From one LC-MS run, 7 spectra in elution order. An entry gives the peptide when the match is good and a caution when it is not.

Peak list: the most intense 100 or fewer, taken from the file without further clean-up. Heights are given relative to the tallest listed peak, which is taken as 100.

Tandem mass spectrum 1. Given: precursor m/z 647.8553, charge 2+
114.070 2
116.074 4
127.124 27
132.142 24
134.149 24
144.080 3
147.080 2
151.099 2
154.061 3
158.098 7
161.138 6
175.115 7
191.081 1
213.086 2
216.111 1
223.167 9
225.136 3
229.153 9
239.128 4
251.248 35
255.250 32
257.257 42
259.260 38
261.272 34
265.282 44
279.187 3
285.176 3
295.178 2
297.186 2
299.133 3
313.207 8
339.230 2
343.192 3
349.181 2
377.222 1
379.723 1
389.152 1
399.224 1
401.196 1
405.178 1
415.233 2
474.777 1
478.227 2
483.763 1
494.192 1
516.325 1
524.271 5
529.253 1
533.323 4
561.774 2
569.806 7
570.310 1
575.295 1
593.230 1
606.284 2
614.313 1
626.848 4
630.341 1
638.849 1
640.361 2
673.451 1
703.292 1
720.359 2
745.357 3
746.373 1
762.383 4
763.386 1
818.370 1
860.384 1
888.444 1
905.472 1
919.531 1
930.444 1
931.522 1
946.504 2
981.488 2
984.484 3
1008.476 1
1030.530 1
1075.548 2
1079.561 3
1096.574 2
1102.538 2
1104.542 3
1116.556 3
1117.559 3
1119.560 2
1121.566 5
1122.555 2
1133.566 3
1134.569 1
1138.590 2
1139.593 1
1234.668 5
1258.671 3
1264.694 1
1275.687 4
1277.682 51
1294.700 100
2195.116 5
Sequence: (tmtpro)-IDRQESSR (90%)
Fragment assignments: 175.115 -> y1+, 349.181 -> y3+, 478.227 -> y4+, 606.284 -> y5+, 762.383 -> y6+, 533.323 -> b2+, 745.357 -> y6-NH3+, 860.384 -> y7-NH3+, 638.849 -> precursor-H2O++, 1294.700 -> precursor+, 127.124 -> reporter, 132.142 -> reporter, 134.149 -> reporter, 763.386 -> y6+ M+1

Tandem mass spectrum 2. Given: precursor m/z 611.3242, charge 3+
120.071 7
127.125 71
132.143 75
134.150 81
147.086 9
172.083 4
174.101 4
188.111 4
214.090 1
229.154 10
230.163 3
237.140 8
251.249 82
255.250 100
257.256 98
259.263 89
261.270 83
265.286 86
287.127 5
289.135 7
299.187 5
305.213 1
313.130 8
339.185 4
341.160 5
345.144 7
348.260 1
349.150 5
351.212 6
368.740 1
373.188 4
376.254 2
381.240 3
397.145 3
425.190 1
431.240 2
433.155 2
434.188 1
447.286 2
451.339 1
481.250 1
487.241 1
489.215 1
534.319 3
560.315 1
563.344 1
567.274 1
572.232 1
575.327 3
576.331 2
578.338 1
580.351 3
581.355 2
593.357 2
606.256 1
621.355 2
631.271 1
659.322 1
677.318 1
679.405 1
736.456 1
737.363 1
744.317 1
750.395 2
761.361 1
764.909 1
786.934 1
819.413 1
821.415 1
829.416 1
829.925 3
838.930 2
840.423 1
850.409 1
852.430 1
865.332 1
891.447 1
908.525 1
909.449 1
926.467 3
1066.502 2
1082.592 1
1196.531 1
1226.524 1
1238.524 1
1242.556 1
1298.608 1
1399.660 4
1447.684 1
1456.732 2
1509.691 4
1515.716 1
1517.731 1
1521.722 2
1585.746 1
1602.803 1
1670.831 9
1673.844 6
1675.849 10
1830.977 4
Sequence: (tmtpro)-AASSESSGDREK(tmtpro) (90%)
Fragment assignments: 580.351 -> y2+, 736.456 -> y3+, 368.740 -> y3++, 908.525 -> y5+, 1082.592 -> y7+, 1456.732 -> y11+, 376.254 -> b1+, 447.286 -> b2+, 534.319 -> b3+, 621.355 -> b4+, 750.395 -> b5+, 563.344 -> y2-NH3+, 819.413 -> b6-H2O+, 348.260 -> a1+, 593.357 -> a4+, 305.213 -> cleaved tag, 127.125 -> reporter, 132.143 -> reporter, 134.150 -> reporter, 581.355 -> y2+ M+1

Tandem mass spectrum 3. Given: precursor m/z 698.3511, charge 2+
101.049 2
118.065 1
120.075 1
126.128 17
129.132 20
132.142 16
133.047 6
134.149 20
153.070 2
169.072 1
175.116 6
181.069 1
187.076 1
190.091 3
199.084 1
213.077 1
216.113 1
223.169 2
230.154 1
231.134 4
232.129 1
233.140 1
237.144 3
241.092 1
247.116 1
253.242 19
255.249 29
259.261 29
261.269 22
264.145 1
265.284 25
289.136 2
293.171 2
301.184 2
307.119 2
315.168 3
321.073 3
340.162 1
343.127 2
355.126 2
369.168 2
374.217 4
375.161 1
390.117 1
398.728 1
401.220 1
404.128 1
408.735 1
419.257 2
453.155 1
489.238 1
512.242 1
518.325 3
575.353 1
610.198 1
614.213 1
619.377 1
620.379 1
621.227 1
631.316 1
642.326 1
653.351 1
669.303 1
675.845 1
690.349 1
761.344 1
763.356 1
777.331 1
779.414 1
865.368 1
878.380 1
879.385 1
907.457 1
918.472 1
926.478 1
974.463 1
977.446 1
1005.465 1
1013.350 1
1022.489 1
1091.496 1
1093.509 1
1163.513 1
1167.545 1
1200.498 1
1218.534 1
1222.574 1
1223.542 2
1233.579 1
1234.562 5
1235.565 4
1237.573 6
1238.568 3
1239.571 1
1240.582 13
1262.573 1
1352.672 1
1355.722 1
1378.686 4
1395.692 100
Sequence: (tmtpro)-NVTC(cam)QDAQR (90%)
Fragment assignments: 175.116 -> y1+, 374.217 -> y3+, 489.238 -> y4+, 777.331 -> y6+, 878.380 -> y7+, 977.446 -> y8+, 419.257 -> b1+, 518.325 -> b2+, 619.377 -> b3+, 779.414 -> b4+, 907.457 -> b5+, 1022.489 -> b6+, 1093.509 -> b7+, 1005.465 -> b6-NH3+, 1395.692 -> precursor+, 126.128 -> reporter, 129.132 -> reporter, 132.142 -> reporter, 134.149 -> reporter, 620.379 -> b3+ M+1

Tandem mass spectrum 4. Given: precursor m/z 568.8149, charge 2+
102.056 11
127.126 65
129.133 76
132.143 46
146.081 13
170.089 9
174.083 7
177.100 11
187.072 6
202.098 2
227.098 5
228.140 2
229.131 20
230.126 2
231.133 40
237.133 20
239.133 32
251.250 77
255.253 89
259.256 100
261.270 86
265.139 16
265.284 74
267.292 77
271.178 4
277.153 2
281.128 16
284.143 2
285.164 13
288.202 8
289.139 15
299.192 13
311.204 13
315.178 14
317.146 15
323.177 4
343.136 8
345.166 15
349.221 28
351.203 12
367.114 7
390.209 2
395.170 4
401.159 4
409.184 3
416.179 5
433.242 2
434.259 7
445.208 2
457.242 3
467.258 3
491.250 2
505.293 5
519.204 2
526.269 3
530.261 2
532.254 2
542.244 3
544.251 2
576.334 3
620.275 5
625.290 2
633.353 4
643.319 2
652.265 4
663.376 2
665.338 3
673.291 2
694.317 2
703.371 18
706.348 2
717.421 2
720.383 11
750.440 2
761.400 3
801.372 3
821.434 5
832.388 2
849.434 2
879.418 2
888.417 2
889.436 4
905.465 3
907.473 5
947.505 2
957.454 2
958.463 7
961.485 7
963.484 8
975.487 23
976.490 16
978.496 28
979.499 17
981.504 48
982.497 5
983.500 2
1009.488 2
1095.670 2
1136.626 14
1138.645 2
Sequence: (tmtpro)-EAASGELR (90%)
Fragment assignments: 288.202 -> y2+, 703.371 -> y7+, 434.259 -> b1+, 505.293 -> b2+, 576.334 -> b3+, 663.376 -> b4+, 720.383 -> b5+, 849.434 -> b6+, 271.178 -> y2-NH3+, 457.242 -> y4-NH3+, 821.434 -> a6+, 1136.626 -> precursor+, 102.056 -> imm(E), 127.126 -> reporter, 129.133 -> reporter, 132.143 -> reporter

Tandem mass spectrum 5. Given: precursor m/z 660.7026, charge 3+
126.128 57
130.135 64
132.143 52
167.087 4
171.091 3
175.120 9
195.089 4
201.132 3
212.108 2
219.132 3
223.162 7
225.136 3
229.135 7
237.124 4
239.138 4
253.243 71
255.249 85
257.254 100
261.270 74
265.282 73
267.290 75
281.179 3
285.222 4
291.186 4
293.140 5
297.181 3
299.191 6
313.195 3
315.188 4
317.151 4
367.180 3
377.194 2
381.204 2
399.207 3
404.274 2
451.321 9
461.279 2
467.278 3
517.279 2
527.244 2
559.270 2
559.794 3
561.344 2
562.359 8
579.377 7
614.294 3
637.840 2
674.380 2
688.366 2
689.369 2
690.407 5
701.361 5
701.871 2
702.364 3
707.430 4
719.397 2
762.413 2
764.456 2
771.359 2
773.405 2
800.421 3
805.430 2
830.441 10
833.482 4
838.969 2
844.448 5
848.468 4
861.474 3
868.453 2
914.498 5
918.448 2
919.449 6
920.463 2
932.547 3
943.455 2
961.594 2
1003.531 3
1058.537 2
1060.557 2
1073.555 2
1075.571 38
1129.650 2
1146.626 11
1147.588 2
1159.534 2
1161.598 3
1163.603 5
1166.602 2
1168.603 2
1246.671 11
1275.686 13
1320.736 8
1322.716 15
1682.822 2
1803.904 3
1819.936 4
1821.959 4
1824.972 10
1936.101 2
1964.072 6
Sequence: (tmtpro)-REEAAVNAQQQK(tmtpro) (90%)
Fragment assignments: 451.321 -> y1+, 579.377 -> y2+, 707.430 -> y3+, 719.397 -> b3+, 861.474 -> b5+, 701.361 -> b10++, 690.407 -> y3-NH3+, 1003.531 -> y6-NH3+, 773.405 -> b4-NH3+, 844.448 -> b5-NH3+, 562.359 -> a2+, 833.482 -> a5+, 126.128 -> reporter, 130.135 -> reporter, 132.143 -> reporter

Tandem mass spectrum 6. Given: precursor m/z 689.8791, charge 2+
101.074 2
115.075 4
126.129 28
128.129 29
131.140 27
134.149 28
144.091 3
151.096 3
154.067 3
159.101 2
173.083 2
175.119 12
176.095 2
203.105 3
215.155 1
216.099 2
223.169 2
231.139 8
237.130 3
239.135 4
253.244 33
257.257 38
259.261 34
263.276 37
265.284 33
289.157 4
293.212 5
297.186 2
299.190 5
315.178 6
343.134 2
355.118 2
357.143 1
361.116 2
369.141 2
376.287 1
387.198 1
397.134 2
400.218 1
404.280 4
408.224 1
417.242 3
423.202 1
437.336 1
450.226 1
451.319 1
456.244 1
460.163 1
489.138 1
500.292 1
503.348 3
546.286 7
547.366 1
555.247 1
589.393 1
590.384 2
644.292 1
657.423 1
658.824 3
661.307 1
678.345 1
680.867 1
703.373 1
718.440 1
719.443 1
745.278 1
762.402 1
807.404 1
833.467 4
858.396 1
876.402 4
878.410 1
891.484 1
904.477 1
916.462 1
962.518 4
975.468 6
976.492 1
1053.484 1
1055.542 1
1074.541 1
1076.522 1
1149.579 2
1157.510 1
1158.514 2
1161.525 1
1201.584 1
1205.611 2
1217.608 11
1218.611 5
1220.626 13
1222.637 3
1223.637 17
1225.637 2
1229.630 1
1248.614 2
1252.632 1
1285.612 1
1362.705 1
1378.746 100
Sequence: (tmtpro)-VVSQDEIER (90%)
Fragment assignments: 175.119 -> y1+, 417.242 -> y3+, 546.286 -> y4+, 661.307 -> y5+, 876.402 -> y7+, 975.468 -> y8+, 404.280 -> b1+, 503.348 -> b2+, 590.384 -> b3+, 718.440 -> b4+, 833.467 -> b5+, 962.518 -> b6+, 400.218 -> y3-NH3+, 644.292 -> y5-NH3+, 858.396 -> y7-H2O+, 376.287 -> a1+, 680.867 -> precursor-H2O++, 1378.746 -> precursor+, 126.129 -> reporter, 128.129 -> reporter, 131.140 -> reporter, 134.149 -> reporter, 719.443 -> b4+ M+1

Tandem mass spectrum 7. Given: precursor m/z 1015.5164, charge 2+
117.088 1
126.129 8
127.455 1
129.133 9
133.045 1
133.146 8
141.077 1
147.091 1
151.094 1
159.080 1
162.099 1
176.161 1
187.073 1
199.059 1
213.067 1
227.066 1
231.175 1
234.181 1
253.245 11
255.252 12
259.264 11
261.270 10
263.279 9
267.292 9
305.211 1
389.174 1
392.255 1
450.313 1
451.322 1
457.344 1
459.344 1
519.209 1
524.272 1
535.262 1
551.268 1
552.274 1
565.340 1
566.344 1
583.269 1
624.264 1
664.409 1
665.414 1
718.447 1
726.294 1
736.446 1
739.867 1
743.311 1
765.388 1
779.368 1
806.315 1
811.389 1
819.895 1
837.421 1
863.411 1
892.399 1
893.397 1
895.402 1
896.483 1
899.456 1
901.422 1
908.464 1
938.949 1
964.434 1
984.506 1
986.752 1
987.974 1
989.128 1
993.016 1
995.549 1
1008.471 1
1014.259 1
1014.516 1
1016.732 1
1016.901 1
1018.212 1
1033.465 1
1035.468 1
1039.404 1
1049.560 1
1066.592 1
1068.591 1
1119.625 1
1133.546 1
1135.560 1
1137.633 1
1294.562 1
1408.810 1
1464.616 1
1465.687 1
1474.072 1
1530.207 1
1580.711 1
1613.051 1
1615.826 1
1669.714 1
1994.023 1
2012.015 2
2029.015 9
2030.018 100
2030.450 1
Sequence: (tmtpro)-SC(cam)PEDAAVC(cam)AVDK(tmtpro) (60%) / another sequence or form (40%)
Fragment assignments: 451.322 -> y1+, 566.344 -> y2+, 665.414 -> y3+, 736.446 -> y4+, 896.483 -> y5+, 995.549 -> y6+, 1066.592 -> y7+, 1137.633 -> y8+, 739.867 -> y11++, 819.895 -> y12++, 552.274 -> b2+, 893.397 -> b5+, 964.434 -> b6+, 1035.468 -> b7+, 1294.562 -> b9+, 718.447 -> y4-H2O+, 1049.560 -> y7-NH3+, 1119.625 -> y8-H2O+, 811.389 -> y12-NH3++, 524.272 -> a2+, 2030.018 -> precursor+, 126.129 -> reporter, 129.133 -> reporter, 133.146 -> reporter

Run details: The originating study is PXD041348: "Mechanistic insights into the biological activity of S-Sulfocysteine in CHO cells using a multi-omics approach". The sample was obtained from Cricetulus griseus. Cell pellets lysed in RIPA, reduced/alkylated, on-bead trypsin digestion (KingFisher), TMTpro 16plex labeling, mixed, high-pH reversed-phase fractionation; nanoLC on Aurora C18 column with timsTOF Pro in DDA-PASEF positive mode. The digesting enzyme was trypsin. MS instrument: timsTOF Pro.